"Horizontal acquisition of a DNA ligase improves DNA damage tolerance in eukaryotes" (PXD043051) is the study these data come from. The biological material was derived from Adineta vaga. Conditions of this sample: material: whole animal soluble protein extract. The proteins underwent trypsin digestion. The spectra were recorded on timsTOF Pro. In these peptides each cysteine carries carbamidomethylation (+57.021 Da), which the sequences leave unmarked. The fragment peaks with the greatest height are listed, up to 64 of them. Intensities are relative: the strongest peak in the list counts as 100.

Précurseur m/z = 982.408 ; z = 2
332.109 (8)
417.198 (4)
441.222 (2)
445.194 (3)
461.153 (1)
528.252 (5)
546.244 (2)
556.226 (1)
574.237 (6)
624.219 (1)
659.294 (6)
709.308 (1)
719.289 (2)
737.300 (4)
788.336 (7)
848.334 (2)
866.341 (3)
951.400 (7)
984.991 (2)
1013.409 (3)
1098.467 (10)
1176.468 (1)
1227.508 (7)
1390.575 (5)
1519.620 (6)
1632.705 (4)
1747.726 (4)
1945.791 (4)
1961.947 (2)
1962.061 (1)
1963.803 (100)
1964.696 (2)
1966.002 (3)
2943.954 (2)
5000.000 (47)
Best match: SEDIEYEFFEM[+15.9949]SHER
Reliability: 99%
Modifications: oxidation on M11; Elemental formula: C85H118N20O32S; Calculated monoisotopic mass: 1962.7942 Da; Intensity explained: 71%; Backbone bonds with an ion: 9 of 14; Measured neutral mass: 1962.801 Da
Assignments: 1963.803 is precursor, 1098.467 is y8, 332.109 is b3, 951.400 is y7, 1227.508 is y9, 574.237 is b5, 1519.620 is y11, 1390.575 is y10, 528.252 is y4, 737.300 is b6, 1747.726 is y13, 1632.705 is y12, 417.198 is a4, 866.341 is b7, 445.194 is b4, 1013.409 is b8, 441.222 is y3, 546.244 is a5, 719.289 is b6-H2O, 848.334 is b7-H2O, 709.308 is a6, 556.226 is b5-H2O